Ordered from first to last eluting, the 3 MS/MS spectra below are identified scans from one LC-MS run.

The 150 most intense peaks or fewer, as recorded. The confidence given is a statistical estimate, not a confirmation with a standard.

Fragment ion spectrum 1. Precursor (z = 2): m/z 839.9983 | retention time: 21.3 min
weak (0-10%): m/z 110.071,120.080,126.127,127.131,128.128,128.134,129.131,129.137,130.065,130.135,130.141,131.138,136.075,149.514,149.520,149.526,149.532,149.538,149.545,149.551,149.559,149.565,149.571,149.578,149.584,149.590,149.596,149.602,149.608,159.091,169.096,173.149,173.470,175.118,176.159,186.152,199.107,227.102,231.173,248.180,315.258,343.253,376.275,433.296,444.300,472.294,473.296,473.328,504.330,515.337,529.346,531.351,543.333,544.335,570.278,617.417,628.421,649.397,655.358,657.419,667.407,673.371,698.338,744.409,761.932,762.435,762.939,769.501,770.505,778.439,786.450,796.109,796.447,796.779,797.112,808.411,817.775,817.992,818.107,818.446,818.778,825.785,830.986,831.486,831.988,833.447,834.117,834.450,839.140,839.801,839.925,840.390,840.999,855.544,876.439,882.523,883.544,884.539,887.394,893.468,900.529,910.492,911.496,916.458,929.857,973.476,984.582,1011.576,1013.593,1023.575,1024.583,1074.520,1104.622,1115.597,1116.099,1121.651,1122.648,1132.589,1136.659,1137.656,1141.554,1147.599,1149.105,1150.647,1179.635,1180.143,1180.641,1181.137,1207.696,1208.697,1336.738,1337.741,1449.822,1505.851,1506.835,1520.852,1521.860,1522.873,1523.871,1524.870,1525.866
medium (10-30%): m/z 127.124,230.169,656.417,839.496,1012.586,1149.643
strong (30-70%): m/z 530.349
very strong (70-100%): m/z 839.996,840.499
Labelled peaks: 376.28 is y1+ +K[TMT6plex]; 433.30 is y2+ +G; 530.35 is y3+ +P; 667.41 is y4+ +H; 796.45 is y5+ +E; 910.49 is y6+ +N; 1023.58 is y7+ +I; 1136.66 is y8+ +I; 1207.70 is y9+ +A; 1336.74 is y10+ +E; 343.25 is b1+ +[TMT6plex]-I; 472.29 is b2+ +E; 543.33 is b3+ +A; 656.42 is b4+ +I; 769.50 is b5+ +I; 883.54 is b6+ +N; 1012.59 is b7+ +E; 1149.64 is b8+ +H; 649.40 is y4-H2O+; 778.44 is y5-H2O+; 893.47 is y6-NH3+; 315.26 is a1+; 444.30 is a2+; 515.34 is a3+; 628.42 is a4+; 855.54 is a6+; 1121.65 is a8+; 830.99 is prec-H2O++; 831.49 is prec-NH3++; 840.00 is prec++; 110.07 is imm. H; 230.17 is tag ion; 126.13 is reporter; 127.12 is reporter; 127.13 is reporter; 128.13 is reporter; 128.13 is reporter; 129.13 is reporter; 129.14 is reporter; 130.14 is reporter; 130.14 is reporter; 131.14 is reporter; 231.17 is tag ion isotope; 473.30 is b2+ isotope; 531.35 is y3+ isotope; 544.34 is b3+ isotope; 657.42 is b4+ isotope; 770.51 is b5+ isotope; 831.99 is prec-NH3++ isotope; 840.50 is prec++ isotope; 841.00 is prec++ 2nd isotope; 911.50 is y6+ isotope; 1013.59 is b7+ isotope; 1024.58 is y7+ isotope; 1122.65 is a8+ isotope; 1137.66 is y8+ isotope; 1150.65 is b8+ isotope; 1208.70 is y9+ isotope; 1337.74 is y10+ isotope
Putative peptide: [TMT6plex]-IEAIINEHPGK[TMT6plex]
Assignment confidence: near certain, 99%
Precursor mass error: +0.1 ppm
Measured neutral mass: 1677.982 Da

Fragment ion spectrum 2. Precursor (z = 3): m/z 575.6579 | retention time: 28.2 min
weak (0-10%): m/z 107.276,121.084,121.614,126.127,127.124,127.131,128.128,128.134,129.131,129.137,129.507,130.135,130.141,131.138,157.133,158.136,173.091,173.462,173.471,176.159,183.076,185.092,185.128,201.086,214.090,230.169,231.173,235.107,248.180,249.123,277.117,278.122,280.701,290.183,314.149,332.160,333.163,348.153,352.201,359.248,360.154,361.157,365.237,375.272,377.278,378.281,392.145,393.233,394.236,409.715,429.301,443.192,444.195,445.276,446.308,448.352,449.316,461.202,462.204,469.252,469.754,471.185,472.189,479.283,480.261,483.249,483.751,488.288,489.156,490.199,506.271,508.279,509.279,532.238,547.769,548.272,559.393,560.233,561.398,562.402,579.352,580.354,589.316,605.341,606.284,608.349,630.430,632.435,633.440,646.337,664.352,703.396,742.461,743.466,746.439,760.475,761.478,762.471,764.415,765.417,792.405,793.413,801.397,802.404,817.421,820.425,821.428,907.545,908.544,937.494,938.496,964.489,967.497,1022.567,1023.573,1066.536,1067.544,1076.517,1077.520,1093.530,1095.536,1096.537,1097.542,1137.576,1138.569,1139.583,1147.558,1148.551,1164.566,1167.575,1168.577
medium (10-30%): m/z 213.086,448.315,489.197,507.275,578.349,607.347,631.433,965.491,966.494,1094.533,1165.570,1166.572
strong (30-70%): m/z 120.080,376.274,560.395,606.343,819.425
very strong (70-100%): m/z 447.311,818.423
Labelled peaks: 376.27 is y1+ +K[TMT6plex]; 447.31 is y2+ +A; 560.40 is y3+ +I; 280.70 is y3++; 631.43 is y4+ +A; 760.48 is y5+ +E; 907.55 is y6+ +F; 1022.57 is y7+ +D; 393.23 is b1+ +[TMT6plex]-Y; 507.28 is b2+ +N; 606.34 is b3+ +V; 703.40 is b4+ +P; 818.42 is b5+ +D; 965.49 is b6+ +F; 1094.53 is b7+ +E; 1165.57 is b8+ +A; 359.25 is y1-NH3+; 429.30 is y2-H2O+; 742.46 is y5-H2O+; 589.32 is b3-NH3+; 801.40 is b5-NH3+; 1076.52 is b7-H2O+; 1147.56 is b8-H2O+; 1148.55 is b8-NH3+; 365.24 is a1+; 479.28 is a2+; 578.35 is a3+; 937.49 is a6+; 1066.54 is a7+; 1137.58 is a8+; 157.13 is int(AI-CO); 173.09 is int(EA-CO); 183.08 is int(EA-H2O); 185.09 is int(PD-CO); 185.13 is int(AI); 201.09 is int(EA); 213.09 is int(PD); 249.12 is int(FE-CO); 277.12 is int(FE); 348.15 is int(FEA); 360.15 is int(PDF); 392.15 is int(DFE); 489.20 is int(PDFE); 560.23 is int(PDFEA); 120.08 is imm. F; 230.17 is tag ion; 126.13 is reporter; 127.12 is reporter; 127.13 is reporter; 128.13 is reporter; 128.13 is reporter; 129.13 is reporter; 129.14 is reporter; 130.14 is reporter; 130.14 is reporter; 131.14 is reporter; 121.08 is imm. F isotope; 158.14 is int(AI-CO) isotope; 214.09 is int(PD) isotope; 231.17 is tag ion isotope; 278.12 is int(FE) isotope; 361.16 is int(PDF) isotope; 377.28 is y1+ isotope; 378.28 is y1+ 2nd isotope; 394.24 is b1+ isotope; 448.32 is y2+ isotope; 449.32 is y2+ 2nd isotope; 490.20 is int(PDFE) isotope; 508.28 is b2+ isotope; 509.28 is b2+ 2nd isotope; 561.40 is y3+ isotope; 562.40 is y3+ 2nd isotope; 579.35 is a3+ isotope; 580.35 is a3+ 2nd isotope; 607.35 is b3+ isotope; 608.35 is b3+ 2nd isotope; 632.44 is y4+ isotope; 633.44 is y4+ 2nd isotope; 743.47 is y5-H2O+ isotope; 761.48 is y5+ isotope; 802.40 is b5-NH3+ isotope; 819.43 is b5+ isotope; 820.43 is b5+ 2nd isotope; 821.43 is b5+ 3rd isotope; 908.54 is y6+ isotope; 938.50 is a6+ isotope; 966.49 is b6+ isotope; 967.50 is b6+ 2nd isotope; 1023.57 is y7+ isotope; 1067.54 is a7+ isotope; 1077.52 is b7-H2O+ isotope; 1095.54 is b7+ isotope; 1096.54 is b7+ 2nd isotope; 1097.54 is b7+ 3rd isotope; 1138.57 is a8+ isotope; 1166.57 is b8+ isotope; 1167.58 is b8+ 2nd isotope; 1168.58 is b8+ 3rd isotope
Putative peptide: [TMT6plex]-YNVPDFEAIAK[TMT6plex]
Assignment confidence: near certain, 99%
Precursor mass error: -1.9 ppm
Measured neutral mass: 1723.952 Da

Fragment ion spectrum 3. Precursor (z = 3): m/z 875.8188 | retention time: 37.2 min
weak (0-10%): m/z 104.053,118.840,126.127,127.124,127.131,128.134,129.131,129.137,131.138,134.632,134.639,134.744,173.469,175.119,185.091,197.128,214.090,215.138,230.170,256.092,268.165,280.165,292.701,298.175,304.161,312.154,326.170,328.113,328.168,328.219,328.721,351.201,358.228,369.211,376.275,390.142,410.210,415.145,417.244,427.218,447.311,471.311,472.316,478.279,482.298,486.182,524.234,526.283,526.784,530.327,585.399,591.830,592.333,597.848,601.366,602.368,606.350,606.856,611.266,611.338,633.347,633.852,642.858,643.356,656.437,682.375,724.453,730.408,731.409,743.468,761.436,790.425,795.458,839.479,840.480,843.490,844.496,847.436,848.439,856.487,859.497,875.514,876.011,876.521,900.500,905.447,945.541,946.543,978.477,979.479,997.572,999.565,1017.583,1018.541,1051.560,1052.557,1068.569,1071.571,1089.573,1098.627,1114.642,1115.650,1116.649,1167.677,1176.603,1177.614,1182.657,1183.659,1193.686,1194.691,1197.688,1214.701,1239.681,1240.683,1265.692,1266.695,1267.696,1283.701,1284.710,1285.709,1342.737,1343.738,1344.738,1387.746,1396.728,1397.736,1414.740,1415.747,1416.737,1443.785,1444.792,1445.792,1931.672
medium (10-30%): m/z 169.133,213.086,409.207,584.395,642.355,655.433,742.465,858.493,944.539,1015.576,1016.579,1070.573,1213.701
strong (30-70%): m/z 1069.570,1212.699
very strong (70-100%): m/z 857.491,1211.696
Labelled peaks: 175.12 is y1+ +R; 304.16 is y2+ +E; 417.24 is y3+ +I; 530.33 is y4+ +L; 601.37 is y5+ +A; 730.41 is y6+ +E; 843.49 is y7+ +I; 944.54 is y8+ +T; 1015.58 is y9+ +A; 1114.64 is y10+ +V; 1211.70 is y11+ +P; 606.35 is y11++; 1342.74 is y12+ +M; 1443.79 is y13+ +T; 358.23 is b1+ +[TMT6plex]-Q; 471.31 is b2+ +I; 584.40 is b3+ +L; 655.43 is b4+ +A; 742.47 is b5+ +S; 857.49 is b6+ +D; 1069.57 is b8+ +PD; 1182.66 is b9+ +I; 1283.70 is b10+ +T; 1414.74 is b11+ +M; 997.57 is y9-H2O+; 1193.69 is y11-H2O+; 724.45 is b5-H2O+; 839.48 is b6-H2O+; 1051.56 is b8-H2O+; 1265.69 is b10-H2O+; 1396.73 is b11-H2O+; 169.13 is int(PV-CO); 185.09 is int(DP-CO); 197.13 is int(PV); 213.09 is int(DP); 215.14 is int(IT); 268.17 is int(PVA); 326.17 is int(PDI); 328.11 is int(DPD); 328.17 is int(MPV); 369.21 is int(PVAT); 415.15 is int(SDPD); 427.22 is int(PDIT); 482.30 is int(PVATI); 611.34 is int(PVATIE); 104.05 is imm. M; 230.17 is tag ion; 126.13 is reporter; 127.12 is reporter; 127.13 is reporter; 128.13 is reporter; 129.13 is reporter; 129.14 is reporter; 131.14 is reporter; 214.09 is int(DP) isotope; 472.32 is b2+ isotope; 585.40 is b3+ isotope; 602.37 is y5+ isotope; 606.86 is y11++ isotope; 656.44 is b4+ isotope; 731.41 is y6+ isotope; 743.47 is b5+ isotope; 840.48 is b6-H2O+ isotope; 844.50 is y7+ isotope; 858.49 is b6+ isotope; 859.50 is b6+ 2nd isotope; 945.54 is y8+ isotope; 946.54 is y8+ 2nd isotope; 1016.58 is y9+ isotope; 1017.58 is y9+ 2nd isotope; 1052.56 is b8-H2O+ isotope; 1070.57 is b8+ isotope; 1071.57 is b8+ 2nd isotope; 1115.65 is y10+ isotope; 1116.65 is y10+ 2nd isotope; 1183.66 is b9+ isotope; 1194.69 is y11-H2O+ isotope; 1212.70 is y11+ isotope; 1213.70 is y11+ 2nd isotope; 1214.70 is y11+ 3rd isotope; 1266.70 is b10-H2O+ isotope; 1267.70 is b10-H2O+ 2nd isotope; 1284.71 is b10+ isotope; 1285.71 is b10+ 2nd isotope; 1343.74 is y12+ isotope; 1344.74 is y12+ 2nd isotope; 1397.74 is b11-H2O+ isotope; 1415.75 is b11+ isotope; 1444.79 is y13+ isotope; 1445.79 is y13+ 2nd isotope
Putative peptide: [TMT6plex]-QILASDPDITMPVATIEALIER
Assignment confidence: near certain, 99%
Precursor mass error: +1.8 ppm
Measured neutral mass: 2624.435 Da

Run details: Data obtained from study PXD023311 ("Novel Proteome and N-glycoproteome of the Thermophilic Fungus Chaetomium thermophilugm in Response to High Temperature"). The sample originates from Thermochaetoides thermophila. Digestion protease: trypsin. Measured on Q Exactive Plus (HCD).